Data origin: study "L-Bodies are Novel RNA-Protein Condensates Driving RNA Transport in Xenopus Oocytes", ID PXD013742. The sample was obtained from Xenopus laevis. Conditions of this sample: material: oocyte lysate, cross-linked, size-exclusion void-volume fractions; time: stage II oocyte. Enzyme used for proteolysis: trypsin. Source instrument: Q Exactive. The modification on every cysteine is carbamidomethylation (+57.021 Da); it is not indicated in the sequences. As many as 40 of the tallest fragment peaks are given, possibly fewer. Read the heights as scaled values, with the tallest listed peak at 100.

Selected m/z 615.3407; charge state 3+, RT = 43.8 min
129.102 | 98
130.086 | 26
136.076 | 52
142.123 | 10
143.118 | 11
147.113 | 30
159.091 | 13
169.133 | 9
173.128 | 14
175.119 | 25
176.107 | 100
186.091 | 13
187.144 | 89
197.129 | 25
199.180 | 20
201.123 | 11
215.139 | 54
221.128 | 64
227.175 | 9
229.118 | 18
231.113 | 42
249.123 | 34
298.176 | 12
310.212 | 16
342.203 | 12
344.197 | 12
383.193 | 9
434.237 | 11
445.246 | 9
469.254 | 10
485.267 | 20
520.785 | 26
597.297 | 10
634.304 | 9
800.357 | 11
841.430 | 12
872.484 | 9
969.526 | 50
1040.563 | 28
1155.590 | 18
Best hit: FTITIIDAPGHRDFIK
Probability: 0.90
Alternative assignments: none found
Modified residues: none
Formula: C86H134N22O23
Monoisotopic mass: 1842.9992 Da
Precursor mass error: +0.6 ppm
Measured neutral mass: 1843.000 Da
Order not fixed by the main ion series: F1-T2, I3-I6, P9-I15
Marked peaks: 129.102 is y_1-H2O, 130.086 is y_1-NH3, 147.113 is y_1, 221.128 is a_2, 231.113 is b_2-H2O, 249.123 is b_2, 342.203 is int(IID), 344.197 is b_3-H2O, 445.246 is b_4-H2O, 485.267 is y_8++, 520.785 is y_9++, 969.526 is y_8, 1040.563 is y_9, 1155.590 is y_10